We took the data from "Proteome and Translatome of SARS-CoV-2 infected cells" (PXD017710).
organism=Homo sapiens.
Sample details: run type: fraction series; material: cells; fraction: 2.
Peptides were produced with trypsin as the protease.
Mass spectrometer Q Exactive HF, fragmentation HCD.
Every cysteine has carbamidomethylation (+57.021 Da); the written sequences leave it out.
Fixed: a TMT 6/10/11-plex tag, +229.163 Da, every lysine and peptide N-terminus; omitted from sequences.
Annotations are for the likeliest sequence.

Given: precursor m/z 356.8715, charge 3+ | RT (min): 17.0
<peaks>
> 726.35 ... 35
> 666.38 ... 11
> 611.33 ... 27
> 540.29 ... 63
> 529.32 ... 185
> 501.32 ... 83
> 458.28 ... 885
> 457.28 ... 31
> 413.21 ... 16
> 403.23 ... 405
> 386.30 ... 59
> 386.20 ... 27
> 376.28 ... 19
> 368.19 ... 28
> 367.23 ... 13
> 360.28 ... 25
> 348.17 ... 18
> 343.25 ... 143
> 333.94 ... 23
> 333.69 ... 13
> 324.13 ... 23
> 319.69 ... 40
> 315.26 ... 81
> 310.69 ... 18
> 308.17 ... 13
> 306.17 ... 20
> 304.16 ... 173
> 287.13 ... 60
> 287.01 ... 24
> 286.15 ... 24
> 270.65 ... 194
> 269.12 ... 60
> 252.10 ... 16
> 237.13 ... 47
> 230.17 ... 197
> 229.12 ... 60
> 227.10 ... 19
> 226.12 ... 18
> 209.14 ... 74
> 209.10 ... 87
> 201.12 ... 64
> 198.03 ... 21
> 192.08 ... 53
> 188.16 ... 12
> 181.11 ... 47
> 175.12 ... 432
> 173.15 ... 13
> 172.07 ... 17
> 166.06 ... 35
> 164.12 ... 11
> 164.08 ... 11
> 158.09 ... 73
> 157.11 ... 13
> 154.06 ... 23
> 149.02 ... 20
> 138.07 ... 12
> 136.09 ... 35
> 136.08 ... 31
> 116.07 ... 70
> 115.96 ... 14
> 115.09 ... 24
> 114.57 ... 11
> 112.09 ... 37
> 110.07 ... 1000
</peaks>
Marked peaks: 175.12 y1; 304.16 y2; 403.23 y3; 540.29 y4; 270.65 y4++; 611.33 y5; 306.17 y5++; 726.35 y6; 343.25 b1; 458.28 b2; 529.32 b3; 666.38 b4; 333.69 b4++; 157.11 y1-H2O; 158.09 y1-NH3; 286.15 y2-H2O; 287.13 y2-NH3; 386.20 y3-NH3; 315.26 a1; 501.32 a3; 181.11 int(AH-CO); 201.12 int(VE-CO); 209.10 int(AH); 209.14 int(HV-CO); 229.12 int(VE); 237.13 int(HV); 308.17 int(AHV); 324.13 int(DAH); 110.07 immonium H; 112.09 immonium R-NH3; 230.17 cleaved tag
Likeliest peptide: LDAHVER
Confidence: 99%
Close rivals: none
Error: +0.0 ppm | Explained intensity: 85% | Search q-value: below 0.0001 | Source protein: Peroxisomal ATPase PEX1 (PEX1, O43933) | Protein's organism: Homo sapiens | Precursor neutral mass: 1067.593 Da